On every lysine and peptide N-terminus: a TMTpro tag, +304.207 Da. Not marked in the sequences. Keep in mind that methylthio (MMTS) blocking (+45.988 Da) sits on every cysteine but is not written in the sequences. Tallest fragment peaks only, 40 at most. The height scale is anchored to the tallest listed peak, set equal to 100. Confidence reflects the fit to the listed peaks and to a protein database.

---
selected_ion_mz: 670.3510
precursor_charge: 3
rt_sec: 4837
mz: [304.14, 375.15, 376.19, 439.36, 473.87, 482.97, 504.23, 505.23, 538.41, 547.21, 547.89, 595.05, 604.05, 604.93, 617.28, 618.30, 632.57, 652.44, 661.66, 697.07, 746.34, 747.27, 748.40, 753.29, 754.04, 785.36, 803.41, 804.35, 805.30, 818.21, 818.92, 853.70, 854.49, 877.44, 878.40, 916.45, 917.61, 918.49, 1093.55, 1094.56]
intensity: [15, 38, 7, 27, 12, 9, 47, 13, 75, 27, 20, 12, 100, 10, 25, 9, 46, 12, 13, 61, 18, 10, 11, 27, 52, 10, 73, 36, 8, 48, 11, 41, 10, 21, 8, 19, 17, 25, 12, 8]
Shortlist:
- TQTLESELGELEAER, secure, 99%
Formula: C78[13C]7H142N20[15N]2O33 | Monoisotopic mass: 2008.0285 Da | Mass error: +1.3 ppm | Explained intensity: 81% | Observed mass: 2008.031 Da
Annotation:
  304.14 y(2)
  375.15 y(3)
  504.23 y(4)
  617.28 y(5)
  746.34 y(6)
  803.41 y(7)
  916.45 y(8)
  748.40 b(4)
  877.44 b(5)
  439.36 b(5)++
  482.97 b(6)++
  1093.55 b(7)
  547.21 b(7)++
  604.05 b(8)++
  632.57 b(9)++
  697.07 b(10)++
  753.29 b(11)++
  818.21 b(12)++
  853.70 b(13)++
  785.36 y(7)-H2O
  538.41 b(7)-H2O++
  595.05 b(8)-H2O++
  376.19 y(3) isotope
  505.23 y(4) isotope
  747.27 y(6) isotope
  804.35 y(7) isotope
  878.40 b(5) isotope
  1094.56 b(7) isotope

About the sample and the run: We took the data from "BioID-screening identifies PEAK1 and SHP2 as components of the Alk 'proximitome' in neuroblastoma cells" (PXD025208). Organism(s): Homo sapiens. Sample conditions: strain: neuroblastoma cell line expressing inducible ALK-BirA*; material: cells; extract: streptavidin pull-down of biotinylated proteins. Digested with trypsin. For these measurements the instrument was Orbitrap Fusion Lumos and fragmentation was done by CID. Fragment m/z values are accurate only to about 0.5.